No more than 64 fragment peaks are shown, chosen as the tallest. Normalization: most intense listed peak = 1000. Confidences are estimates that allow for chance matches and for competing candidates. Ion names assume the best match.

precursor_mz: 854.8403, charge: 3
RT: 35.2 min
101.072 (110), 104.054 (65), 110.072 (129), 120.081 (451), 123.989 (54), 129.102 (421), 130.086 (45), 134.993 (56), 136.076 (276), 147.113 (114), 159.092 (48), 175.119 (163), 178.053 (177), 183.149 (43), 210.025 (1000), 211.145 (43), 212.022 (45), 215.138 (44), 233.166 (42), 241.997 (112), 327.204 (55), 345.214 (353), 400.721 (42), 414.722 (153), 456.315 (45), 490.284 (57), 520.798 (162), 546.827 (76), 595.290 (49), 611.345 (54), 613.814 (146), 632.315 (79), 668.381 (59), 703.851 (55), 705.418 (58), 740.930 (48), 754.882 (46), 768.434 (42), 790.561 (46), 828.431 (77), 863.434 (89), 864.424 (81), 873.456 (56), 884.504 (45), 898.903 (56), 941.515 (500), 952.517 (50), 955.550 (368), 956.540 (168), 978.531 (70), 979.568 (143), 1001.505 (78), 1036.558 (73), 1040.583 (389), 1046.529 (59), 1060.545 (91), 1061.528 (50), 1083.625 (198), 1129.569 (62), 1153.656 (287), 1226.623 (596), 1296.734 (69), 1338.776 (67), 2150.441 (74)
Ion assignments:
y_1 +K: 147.113
y_3 +PT: 345.214
y_9: 955.550
y_10 +K: 1083.625
y_12 +NV: 1296.734
y_13 2+ +I: 705.418
b_5: 632.315
b_7 +PV: 828.431
b_7 2+: 414.722
b_8 +L: 941.515
b_9 +V: 1040.583
b_9 2+: 520.798
b_10 +I: 1153.656
y_1-H2O: 129.102
y_1-NH3: 130.086
y_3-H2O: 327.204
imm(Y): 136.076
Putative IDs:
1) RYTPNPVLVIINVKPTEIGLPTK | 90%
Modified residues: none | Error: +1.8 ppm | Share of listed intensity explained: 41% | Bonds covered: 10 of 22 | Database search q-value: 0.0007 | Protein: 26S proteasome nonATPase regulatory subunit 7, putative (ACA1_136150, L8GEU6) | Location: 117-139 | Measured neutral mass: 2561.499 Da

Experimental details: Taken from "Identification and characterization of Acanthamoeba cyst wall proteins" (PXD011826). The sample comes from Acanthamoeba castellanii str. Neff. Experimental condition: strain: Neff; material: purified mature cyst walls. Peptides were generated by digestion with trypsin.